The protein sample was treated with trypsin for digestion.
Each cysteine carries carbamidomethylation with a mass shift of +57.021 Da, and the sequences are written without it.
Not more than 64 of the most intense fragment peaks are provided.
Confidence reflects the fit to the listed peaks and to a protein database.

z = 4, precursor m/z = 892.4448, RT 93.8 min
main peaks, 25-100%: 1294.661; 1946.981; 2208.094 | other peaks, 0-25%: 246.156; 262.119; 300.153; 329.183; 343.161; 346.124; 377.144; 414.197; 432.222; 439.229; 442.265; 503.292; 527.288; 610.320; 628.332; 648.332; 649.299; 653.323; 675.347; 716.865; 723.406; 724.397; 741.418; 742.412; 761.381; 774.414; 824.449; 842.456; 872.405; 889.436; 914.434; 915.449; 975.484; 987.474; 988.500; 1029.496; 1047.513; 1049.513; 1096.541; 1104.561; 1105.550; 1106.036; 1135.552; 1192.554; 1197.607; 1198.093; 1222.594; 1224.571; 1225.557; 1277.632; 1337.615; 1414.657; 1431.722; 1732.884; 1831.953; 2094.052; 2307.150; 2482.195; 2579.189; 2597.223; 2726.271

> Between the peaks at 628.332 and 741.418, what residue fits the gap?
Difference 113.086, in line with leucine or isoleucine (L/I) (residue mass 113.084).

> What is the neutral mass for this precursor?
By the relation M = (m/z − 1.00728) × 4, M is 3565.750 Da.

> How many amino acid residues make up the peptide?
33 residues.

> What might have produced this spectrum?
TINIDALTEDSSVNFDVSTLHPPLPEISEADAR
Confidence: high, 99%
Alternatives: none close

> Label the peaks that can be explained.
1294.66 y12 | 2208.09 y20 | 1946.98 y18 | 1831.95 y17 | 246.16 y2 | 2094.05 y19 | 1732.88 y16 | 329.18 b3 | 987.47 y9 | 1197.61 y11 | 610.32 b6-H2O | 2307.15 y21 | 1431.72 y13 | 628.33 b6 | 1104.56 y20++ | 343.16 int(NID) | 824.45 b8-H2O | 723.41 b7-H2O | 741.42 b7 | 414.20 int(NIDA) | 432.22 y4 | 346.12 int(TED) | 724.40 b7-NH3 | 439.23 int(STLH) | 1047.51 y19++ | 761.38 y7 | 842.46 b8 | 300.15 int(IDA) | 377.14 int(NFD) | 262.12 int(NF) | 1277.63 y12-NH3 | 442.27 b4 | 872.41 y8-H2O
Further peaks fit a co-eluting peptide: AIAVGM[+15.9949]GIDANYFDSFVDVGDNTLR, charge 3, m/z 892.76; its peaks: 503.29 y4 | 774.41 y7 | 889.44 y8 | 988.50 y9 | 1029.50 b11